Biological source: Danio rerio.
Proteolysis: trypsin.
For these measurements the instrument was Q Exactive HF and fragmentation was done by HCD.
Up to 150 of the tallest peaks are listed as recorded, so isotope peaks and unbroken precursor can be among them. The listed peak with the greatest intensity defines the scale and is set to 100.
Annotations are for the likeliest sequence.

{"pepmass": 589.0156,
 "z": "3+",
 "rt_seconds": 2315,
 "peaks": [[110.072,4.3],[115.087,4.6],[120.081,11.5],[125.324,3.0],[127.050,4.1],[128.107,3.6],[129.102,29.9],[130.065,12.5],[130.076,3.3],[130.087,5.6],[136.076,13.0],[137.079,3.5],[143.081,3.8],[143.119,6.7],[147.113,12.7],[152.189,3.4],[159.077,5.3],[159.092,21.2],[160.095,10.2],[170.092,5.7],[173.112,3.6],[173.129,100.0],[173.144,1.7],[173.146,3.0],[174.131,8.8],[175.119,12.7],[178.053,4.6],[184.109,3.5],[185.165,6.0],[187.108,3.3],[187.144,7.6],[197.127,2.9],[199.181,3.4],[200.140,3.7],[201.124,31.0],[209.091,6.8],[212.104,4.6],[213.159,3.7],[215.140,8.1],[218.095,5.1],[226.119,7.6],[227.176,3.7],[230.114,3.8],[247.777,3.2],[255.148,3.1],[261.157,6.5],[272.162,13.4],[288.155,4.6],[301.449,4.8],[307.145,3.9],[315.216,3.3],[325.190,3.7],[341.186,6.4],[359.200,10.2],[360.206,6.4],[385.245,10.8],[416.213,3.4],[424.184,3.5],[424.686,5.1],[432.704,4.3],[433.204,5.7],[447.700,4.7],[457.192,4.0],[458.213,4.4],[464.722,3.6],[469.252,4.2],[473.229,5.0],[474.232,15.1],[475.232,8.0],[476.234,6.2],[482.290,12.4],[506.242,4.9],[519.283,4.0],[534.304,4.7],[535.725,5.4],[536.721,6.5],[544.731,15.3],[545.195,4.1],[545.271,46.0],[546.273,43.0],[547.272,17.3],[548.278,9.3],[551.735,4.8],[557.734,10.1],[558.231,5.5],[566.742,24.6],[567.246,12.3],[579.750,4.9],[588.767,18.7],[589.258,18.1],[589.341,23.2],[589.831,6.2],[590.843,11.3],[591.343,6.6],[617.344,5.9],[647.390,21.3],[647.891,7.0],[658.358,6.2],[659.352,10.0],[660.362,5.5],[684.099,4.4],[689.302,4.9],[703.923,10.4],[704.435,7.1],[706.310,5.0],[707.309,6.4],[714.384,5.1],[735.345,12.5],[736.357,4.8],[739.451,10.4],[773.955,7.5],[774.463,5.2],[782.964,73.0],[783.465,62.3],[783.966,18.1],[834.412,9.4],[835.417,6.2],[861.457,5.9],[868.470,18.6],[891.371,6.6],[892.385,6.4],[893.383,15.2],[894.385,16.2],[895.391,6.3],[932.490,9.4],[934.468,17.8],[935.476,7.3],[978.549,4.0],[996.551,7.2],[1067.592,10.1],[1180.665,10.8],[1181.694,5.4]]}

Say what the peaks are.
{"147.11": "y1 +K", "261.16": "y3 +GG", "469.25": "y5 +AH", "868.47": "y9", "996.55": "y10 +K", "1067.59": "y11 +A", "534.30": "y11 2+", "1180.67": "y12 +I", "590.84": "y12 2+", "647.39": "y13 2+ +I", "703.92": "y14 2+ +L", "739.45": "y15 2+ +A", "782.96": "y16 2+ +S", "201.12": "b2 +SI", "288.16": "b3 +S", "359.20": "b4 +A", "129.10": "y1-H2O", "130.09": "y1-NH3", "187.11": "y2-NH3", "978.55": "y10-H2O", "773.96": "y16-H2O 2+", "341.19": "b4-H2O", "173.13": "a2", "272.16": "internal-ISA", "385.25": "internal-ISAL", "110.07": "imm(H)", "174.13": "a2 isotope", "591.34": "y12 2+ isotope", "647.89": "y13 2+ isotope", "774.46": "y16-H2O 2+ isotope", "783.47": "y16 2+ isotope", "783.97": "y16 2+ 2nd isotope"}

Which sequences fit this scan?
SISALIIAKGVKDAHGGK
Match confidence: 99%

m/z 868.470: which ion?
At m/z 868.470: y9, corresponding to the last 9 residues (GVKDAHGGK), charge 1+.

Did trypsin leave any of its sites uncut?
2 missed: after K9 and K12.

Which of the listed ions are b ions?
b2, b3 and b4.